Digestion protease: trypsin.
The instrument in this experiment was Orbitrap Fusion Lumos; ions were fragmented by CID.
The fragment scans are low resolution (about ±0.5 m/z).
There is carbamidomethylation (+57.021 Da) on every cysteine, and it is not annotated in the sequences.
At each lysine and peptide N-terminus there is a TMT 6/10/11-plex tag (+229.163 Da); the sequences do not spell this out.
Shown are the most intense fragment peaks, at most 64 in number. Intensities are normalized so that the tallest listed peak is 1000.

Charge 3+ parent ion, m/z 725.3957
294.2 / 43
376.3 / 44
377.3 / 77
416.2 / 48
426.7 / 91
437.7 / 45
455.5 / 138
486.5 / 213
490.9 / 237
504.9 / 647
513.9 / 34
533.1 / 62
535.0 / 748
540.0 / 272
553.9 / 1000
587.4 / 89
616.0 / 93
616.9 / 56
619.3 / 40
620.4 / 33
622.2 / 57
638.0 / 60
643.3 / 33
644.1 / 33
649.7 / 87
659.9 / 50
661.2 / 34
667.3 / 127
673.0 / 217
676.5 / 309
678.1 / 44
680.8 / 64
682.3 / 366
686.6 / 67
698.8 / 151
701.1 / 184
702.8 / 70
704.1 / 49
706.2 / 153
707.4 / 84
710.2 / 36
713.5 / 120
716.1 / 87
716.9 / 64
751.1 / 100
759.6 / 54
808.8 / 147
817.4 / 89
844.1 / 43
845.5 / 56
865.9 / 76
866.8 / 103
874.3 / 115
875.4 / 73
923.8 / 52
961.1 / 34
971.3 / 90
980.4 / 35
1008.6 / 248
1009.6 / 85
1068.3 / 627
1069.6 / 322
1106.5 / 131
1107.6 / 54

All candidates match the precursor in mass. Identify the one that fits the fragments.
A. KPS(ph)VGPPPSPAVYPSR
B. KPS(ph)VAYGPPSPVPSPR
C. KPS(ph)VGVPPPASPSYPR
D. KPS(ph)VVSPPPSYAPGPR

Final answer: C, KPS(ph)VGVPPPASPSYPR.

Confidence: 0.99
Peak annotations:
b1²⁺	294.2
b3-H3PO4²⁺	377.3
b4-H3PO4²⁺ or b3²⁺	426.7
y8²⁺	437.7
b5-H3PO4²⁺	455.5
y9²⁺	486.5
b6-H3PO4²⁺	504.9
y10²⁺	535.0
b6²⁺	553.9
b1	587.4
y5	619.3
b2-NH3	667.3
y6	706.2
y8	874.3
y8 13C	875.4
y9	971.3
b6-H3PO4	1008.6
b6-H3PO4 13C	1009.6
y10	1068.3
b6	1106.5
b6 13C	1107.6